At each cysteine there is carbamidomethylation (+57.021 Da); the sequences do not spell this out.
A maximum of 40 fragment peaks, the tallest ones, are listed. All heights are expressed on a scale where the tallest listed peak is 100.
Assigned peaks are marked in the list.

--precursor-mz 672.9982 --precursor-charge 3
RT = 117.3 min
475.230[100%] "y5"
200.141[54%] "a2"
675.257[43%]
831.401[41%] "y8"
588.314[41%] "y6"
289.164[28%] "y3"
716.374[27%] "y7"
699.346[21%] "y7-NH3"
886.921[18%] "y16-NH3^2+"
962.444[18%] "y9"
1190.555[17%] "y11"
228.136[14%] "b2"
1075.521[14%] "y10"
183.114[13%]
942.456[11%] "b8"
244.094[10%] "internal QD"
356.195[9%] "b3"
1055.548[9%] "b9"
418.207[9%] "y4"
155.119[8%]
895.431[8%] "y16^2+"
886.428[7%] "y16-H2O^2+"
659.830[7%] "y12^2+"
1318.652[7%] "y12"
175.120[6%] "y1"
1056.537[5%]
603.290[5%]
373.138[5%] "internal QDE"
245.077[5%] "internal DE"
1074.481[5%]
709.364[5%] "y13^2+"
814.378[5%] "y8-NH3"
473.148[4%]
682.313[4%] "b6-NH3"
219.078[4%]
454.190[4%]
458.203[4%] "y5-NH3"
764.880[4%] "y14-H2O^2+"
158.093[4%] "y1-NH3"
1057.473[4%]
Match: NLQDEVKDLMDQLGEGGR
Confidence: 0.99
Lower-ranked matches: n/a
Molecular formula: C82H137N25O32S
Theoretical neutral mass: 2015.9582 Da
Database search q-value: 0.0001
Residues the ladder does not order: N1-L2, D4-E5

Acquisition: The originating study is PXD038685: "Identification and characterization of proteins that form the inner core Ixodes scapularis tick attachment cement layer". Species in the dataset: Ixodes scapularis and Oryctolagus cuniculus. Conditions of this sample: extract: urea protein extract, trypsin digest. The proteins were cleaved with trypsin. MS used: Q Exactive HF.